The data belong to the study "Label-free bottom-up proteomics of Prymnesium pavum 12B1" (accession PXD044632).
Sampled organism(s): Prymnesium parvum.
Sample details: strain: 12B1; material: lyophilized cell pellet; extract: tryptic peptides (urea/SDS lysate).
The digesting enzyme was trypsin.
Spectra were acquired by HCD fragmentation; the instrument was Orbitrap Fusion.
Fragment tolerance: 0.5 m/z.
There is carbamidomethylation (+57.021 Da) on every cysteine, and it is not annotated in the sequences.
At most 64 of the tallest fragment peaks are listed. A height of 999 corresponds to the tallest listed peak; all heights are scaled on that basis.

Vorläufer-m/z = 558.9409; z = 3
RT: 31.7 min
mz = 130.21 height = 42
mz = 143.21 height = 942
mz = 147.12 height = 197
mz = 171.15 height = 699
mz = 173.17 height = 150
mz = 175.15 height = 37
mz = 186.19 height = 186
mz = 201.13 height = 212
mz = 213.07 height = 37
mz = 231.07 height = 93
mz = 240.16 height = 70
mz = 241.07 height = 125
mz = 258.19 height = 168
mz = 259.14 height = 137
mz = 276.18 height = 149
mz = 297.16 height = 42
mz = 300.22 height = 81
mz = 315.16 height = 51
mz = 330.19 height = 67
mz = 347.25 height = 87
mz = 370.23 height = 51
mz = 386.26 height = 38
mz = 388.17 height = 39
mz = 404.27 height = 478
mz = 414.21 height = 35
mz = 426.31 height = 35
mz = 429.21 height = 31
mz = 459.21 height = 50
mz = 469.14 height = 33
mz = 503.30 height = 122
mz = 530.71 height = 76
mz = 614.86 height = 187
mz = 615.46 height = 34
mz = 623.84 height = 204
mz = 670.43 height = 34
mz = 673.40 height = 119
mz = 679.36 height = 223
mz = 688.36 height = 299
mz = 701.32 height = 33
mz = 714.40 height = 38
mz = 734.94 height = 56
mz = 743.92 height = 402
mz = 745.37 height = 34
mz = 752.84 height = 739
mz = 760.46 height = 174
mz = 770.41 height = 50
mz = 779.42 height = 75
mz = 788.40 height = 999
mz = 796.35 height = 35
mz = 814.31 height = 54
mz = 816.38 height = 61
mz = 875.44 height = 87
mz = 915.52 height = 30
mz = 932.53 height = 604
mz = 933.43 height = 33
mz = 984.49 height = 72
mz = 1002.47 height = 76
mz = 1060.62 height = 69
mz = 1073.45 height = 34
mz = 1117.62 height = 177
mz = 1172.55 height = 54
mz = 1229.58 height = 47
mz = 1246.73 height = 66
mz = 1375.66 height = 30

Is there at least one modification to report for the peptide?
No, none to report.

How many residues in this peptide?
Residues: 17.

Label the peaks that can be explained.
130.21: y1-NH3
143.21: a2
147.12: y1
171.15: b2
258.19: y2-H2O
276.18: y2
300.22: b3
330.19: y3-NH3
347.25: y3
386.26: y4-H2O
404.27: y4
429.21: b4
503.30: y5
530.71: y11++
614.86: y13-H2O++
623.84: y13++
673.40: y7
679.36: y14-H2O++
688.36: y14++
743.92: y15-H2O++
752.84: y15++
760.46: y8
779.42: y16-H2O++
788.40: y16++
875.44: y9
915.52: b9
932.53: y10
933.43: y10 iso1
984.49: b10-H2O
1002.47: b10
1060.62: y11
1117.62: y12
1172.55: b12
1229.58: y13-NH3
1246.73: y13
1375.66: y14

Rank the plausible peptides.
VAEEEGKGDSLGVGAEK - high

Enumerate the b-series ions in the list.
b2, b3, b4, b9, b10 and b12.

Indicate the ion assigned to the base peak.
It is y16++ at m/z 788.40: the last 16 residues (AEEEGKGDSLGVGAEK), charge 2+.